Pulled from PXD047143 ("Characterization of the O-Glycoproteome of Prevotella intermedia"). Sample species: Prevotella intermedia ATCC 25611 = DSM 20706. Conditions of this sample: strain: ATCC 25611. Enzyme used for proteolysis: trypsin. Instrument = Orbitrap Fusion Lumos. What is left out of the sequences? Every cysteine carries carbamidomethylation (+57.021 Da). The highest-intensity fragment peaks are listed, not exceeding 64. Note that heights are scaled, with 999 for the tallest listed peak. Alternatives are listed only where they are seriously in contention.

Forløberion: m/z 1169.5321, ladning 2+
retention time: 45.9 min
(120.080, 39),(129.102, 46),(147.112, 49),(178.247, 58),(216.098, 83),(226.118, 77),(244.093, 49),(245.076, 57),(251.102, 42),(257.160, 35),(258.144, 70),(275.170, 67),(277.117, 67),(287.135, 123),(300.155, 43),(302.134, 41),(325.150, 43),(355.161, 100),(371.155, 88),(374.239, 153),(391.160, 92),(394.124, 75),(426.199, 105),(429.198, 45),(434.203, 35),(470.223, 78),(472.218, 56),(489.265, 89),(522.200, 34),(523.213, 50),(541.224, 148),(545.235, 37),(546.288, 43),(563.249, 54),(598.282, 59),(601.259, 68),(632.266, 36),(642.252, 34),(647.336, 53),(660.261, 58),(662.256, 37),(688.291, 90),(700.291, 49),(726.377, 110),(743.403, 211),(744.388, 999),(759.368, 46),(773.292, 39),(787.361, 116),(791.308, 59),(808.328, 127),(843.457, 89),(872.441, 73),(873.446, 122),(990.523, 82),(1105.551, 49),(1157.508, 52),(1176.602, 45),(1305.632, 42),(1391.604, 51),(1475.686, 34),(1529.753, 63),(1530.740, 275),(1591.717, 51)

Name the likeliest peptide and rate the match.
SGAAFENMPQEADFVPTGN(deam)VQK, 99%

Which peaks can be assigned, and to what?
744.388 y7 | 1530.740 y14 | 374.239 y3 | 541.224 int. PQEAD | 808.328 b8 | 287.135 b4 | 726.377 y7-H2O | 426.199 int. PQEA | 355.161 int. PQE | 391.160 int. FEN | 688.291 int. PQEADF | 843.457 y8 | 489.265 y4 | 371.155 int. PTGN(deam) | 216.098 b3 | 990.523 y9 | 470.223 int. PTGN(deam)V | 226.118 int. PQ | 258.144 y2-NH3 | 275.170 y2 | 277.117 int. FE | 598.282 int. PTGN(deam)VQ | 791.308 b8-NH3 | 660.261 b7-NH3 | 563.249 b6 | 647.336 y6 | 244.093 int. EN | 1105.551 y10 | 147.112 y1 | 129.102 y1-H2O | 546.288 y5 | 1305.632 y12 | 120.080 imm(F) | 545.235 b6-H2O | 434.203 b5 | 257.160 y2-H2O | 522.200 int. FENM

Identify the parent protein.
Lipoprotein (CTM50_08070, A0A246EVH5), residues 54 to 75 (not unique: other genes encoding it, 2).

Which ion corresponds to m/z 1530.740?
Identity of m/z 1530.740: y14 - the last 14 residues (PQEADFVPTGNVQK), charge 1+.

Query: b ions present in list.
b3, b4, b5, b6 and b8.